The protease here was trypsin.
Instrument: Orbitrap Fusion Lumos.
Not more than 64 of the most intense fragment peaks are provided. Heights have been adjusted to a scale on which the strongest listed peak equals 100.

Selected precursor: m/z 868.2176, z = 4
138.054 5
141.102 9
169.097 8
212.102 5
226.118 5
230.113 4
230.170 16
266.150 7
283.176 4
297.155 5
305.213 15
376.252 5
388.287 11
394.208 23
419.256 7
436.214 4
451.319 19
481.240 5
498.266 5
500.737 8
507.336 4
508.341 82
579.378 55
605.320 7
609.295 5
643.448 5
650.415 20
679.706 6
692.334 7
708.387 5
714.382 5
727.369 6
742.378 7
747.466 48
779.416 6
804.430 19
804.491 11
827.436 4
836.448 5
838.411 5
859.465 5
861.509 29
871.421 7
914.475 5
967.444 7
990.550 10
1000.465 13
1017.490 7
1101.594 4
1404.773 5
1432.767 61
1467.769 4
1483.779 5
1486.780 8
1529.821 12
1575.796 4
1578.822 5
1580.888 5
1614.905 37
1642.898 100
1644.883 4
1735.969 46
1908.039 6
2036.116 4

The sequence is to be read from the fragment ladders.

The precursor, m/z 868.2176 with charge state 4+, has neutral mass 3468.841 Da.

The y series is read from the C-terminus and starts from water plus a proton (19.018):
y1 451.319: +432.301 = K(+304.21)
y2 508.341: +57.022 = G
y3 579.378: +71.037 = A
y4 650.415: +71.037 = A
y5 747.466: +97.051 = P
y6 804.491: +57.025 = G
y7 861.509: +57.018 = G
y8 990.550: +129.041 = E
MH+ - last y ion: 2479.30 = a gap of unknown composition

b series, read from the N-terminus, beginning at a proton (1.007):
b1 419.256: +418.249 = N with the terminal +304.21
b 605.320: +186.064 = a gap that fits W, or A + D, or E + G (order open)
b 742.378: +137.058 = H
b 871.421: +129.043 = E
b 1000.465: +129.044 = E
b 1432.767: +432.302 = K(+304.21)
b 1529.821: +97.054 = P
b 1642.898: +113.077 = L/I
b 1908.039: +265.141 = a gap of unknown composition
b 2036.116: +128.077 = Q

From b 2036.116, y 990.550 and the neutral mass: 444.19 = a gap of unknown composition

That gives [TMTpro]-N[186.064]HEEK[TMTpro]PL[265.141]Q[444.19]EGGPAAGK[TMTpro]; these steps do not settle the rest. L = Leu or Ile.

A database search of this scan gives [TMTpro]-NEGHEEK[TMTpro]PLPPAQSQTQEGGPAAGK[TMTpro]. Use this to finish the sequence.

Gap 186.064 -> EG (186.064)
Gap 265.141 -> PPA (265.143)
Gap 444.19 -> SQTQ (444.197)
Whole peptide: calculated 3468.842 Da, measured 3468.841.

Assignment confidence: 99%
Annotation: 141.102 internal PA-CO | 169.097 internal PA | 212.102 internal GGP | 226.118 internal GPA | 230.113 internal QT | 266.150 internal PPA | 297.155 internal PAQ | 305.213 cleaved tag | 394.208 internal PPAQ | 419.256 b(1) | 436.214 b(5)^2 | 451.319 y(1) | 481.240 internal PPAQS | 500.737 b(6)^2 | 508.341 y(2) | 579.378 y(3) | 605.320 b(3) | 609.295 internal PPAQSQ | 643.448 internal K[TMTpro]PL | 650.415 y(4) | 708.387 b(14)^3 | 714.382 a(4) | 742.378 b(4) | 747.466 y(5) | 804.491 y(6) | 827.436 b(17)^3 | 861.509 y(7) | 871.421 b(5) | 914.475 y(16)^2 | 990.550 y(8) | 1000.465 b(6) | 1101.594 y(9)-NH3 | 1404.773 a(7) | 1432.767 b(7) | 1529.821 b(8) | 1614.905 a(9) | 1642.898 b(9) | 1908.039 b(12) | 2036.116 b(13)